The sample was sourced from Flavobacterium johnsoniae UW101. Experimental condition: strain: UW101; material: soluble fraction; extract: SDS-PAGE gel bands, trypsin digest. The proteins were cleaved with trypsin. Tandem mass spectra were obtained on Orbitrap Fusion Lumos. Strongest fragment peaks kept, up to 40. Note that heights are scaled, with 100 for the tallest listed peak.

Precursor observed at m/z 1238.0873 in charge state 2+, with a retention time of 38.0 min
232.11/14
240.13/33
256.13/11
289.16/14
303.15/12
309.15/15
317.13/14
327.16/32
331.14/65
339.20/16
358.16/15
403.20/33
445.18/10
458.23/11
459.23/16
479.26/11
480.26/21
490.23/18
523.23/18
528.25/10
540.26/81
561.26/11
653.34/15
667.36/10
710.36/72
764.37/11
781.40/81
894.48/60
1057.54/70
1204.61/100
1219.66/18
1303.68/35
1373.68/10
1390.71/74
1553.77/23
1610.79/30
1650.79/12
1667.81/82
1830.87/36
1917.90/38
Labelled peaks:
y2 289.16
y3 403.20
y4 540.26
y5 653.34
y6 710.36
y7 781.40
y8 894.48
y9 1057.54
y10 1204.61
y11 1303.68
y12 1390.71
y13 1553.77
y14 1610.79
y15 1667.81
y16 1830.87
y17 1917.90
b3 331.14
y4-NH3 523.23
y7-NH3 764.37
y12-NH3 1373.68
y15-NH3 1650.79
a3 303.15
int. GC(cam)V 317.13
Best hit: LGC(cam)VGASYGGYSVFYLAGIHNNR
Probability: 0.99
Theoretical neutral mass: 2474.1801 Da
Matched intensity: 78%
Bonds covered: 17 of 22
Source protein: Peptidase S9, prolyl oligopeptidase active site domain protein (Fjoh_0636, A5FM97)
Stretches of unproven order: L1-C3, V4-A6, N22-R23